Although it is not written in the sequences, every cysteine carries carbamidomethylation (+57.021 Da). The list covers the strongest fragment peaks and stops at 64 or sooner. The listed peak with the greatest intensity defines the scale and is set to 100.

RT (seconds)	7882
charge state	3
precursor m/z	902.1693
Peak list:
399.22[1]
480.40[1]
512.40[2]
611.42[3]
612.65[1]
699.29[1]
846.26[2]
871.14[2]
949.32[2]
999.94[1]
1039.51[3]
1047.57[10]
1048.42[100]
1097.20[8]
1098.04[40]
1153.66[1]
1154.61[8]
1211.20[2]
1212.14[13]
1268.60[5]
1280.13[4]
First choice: GILDIVPTGVITGDNVLKLFTYARE
Reliability: 60%
Other possibilities: none close
Fragment matches:
  399.22 b4
  512.40 b5
  611.42 b6
  1047.57 y19++
  1097.20 y20++

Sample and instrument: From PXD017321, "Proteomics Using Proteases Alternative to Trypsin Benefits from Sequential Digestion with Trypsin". The sample was obtained from Schizosaccharomyces pombe OY26. Sample details: strain: oy26; material: whole cell lysate; extract: in-gel digest with GluC. Proteins were cut into peptides with Glu-C. The instrument in this experiment was LTQ Orbitrap Elite; ions were fragmented by CID. Fragment m/z values are accurate only to about 0.5.